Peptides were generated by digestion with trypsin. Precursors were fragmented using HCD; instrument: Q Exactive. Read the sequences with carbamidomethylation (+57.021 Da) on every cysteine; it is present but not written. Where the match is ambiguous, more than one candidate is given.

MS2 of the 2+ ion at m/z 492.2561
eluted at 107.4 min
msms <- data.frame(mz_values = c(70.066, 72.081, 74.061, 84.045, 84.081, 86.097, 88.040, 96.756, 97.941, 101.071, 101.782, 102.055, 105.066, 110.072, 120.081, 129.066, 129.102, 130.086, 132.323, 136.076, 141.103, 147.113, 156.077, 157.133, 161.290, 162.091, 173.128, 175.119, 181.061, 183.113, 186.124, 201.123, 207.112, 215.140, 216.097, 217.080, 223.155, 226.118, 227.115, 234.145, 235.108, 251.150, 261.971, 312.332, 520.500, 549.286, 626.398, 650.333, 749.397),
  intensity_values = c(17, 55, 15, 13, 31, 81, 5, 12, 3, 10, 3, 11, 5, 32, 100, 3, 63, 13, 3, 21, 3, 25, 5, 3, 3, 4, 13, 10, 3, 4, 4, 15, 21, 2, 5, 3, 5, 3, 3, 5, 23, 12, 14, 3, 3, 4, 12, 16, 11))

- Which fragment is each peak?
  y1 = 147.11, y2 = 234.15, y5 = 549.29, y6 = 650.33, y7 = 749.40, b2 = 235.11, y1-H2O = 129.10, y1-NH3 = 130.09, a2 = 207.11, Imm-V = 72.08, Imm-T = 74.06, Imm-K-NH3 = 84.08, Imm-D = 88.04, Imm-F = 120.08

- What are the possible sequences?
  FSVTVDTSK
How sure: 0.99

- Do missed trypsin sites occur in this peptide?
  The peptide contains none.

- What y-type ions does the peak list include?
  y1, y2, y5, y6 and y7.